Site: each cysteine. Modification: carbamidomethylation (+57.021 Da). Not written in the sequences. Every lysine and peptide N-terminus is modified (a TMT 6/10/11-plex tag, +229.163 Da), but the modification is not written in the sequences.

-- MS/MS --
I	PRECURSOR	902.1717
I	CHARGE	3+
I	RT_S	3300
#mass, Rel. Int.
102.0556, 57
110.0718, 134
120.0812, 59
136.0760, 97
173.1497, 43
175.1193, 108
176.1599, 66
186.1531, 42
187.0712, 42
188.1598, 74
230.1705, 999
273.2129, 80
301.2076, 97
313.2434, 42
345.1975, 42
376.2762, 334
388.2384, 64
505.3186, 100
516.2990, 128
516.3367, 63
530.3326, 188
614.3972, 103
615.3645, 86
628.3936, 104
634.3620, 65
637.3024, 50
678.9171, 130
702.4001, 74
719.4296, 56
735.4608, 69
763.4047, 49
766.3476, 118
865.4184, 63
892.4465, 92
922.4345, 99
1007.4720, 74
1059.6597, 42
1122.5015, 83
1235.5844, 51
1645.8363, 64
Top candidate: ASQVSKPVTLIDDEEEEK
Est. probability: 99%
Formula: C109[13C]12H201N24[15N]3O41 | Monoisotopic mass: 2703.4787 Da | Precursor error: +5.4 ppm | Species: Mus musculus | Residues the ladder does not order: P7-V8
Explained peaks: 102.0556 imm. E, 230.1705 tag ion, 273.2129 a_1, 301.2076 b_1, 376.2762 y_1, 388.2384 b_2, 505.3186 y_2, 516.2990 b_3, 530.3326 b_6++, 615.3645 b_4, 628.3936 b_8++, 634.3620 y_3, 678.9171 b_9++, 702.4001 b_5, 735.4608 b_10++, 763.4047 y_4, 892.4465 y_5, 1007.4720 y_6, 1059.6597 b_6, 1122.5015 y_7, 1235.5844 y_8, 1645.8363 y_12

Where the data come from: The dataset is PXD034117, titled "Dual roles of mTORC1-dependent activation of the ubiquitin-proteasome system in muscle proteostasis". organism=Mus musculus. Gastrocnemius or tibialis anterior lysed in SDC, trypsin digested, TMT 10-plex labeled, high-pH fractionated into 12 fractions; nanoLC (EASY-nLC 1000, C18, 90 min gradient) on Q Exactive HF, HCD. Sample conditions: material: skeletal muscle. Digestion was done with trypsin. Data were collected on Q Exactive HF.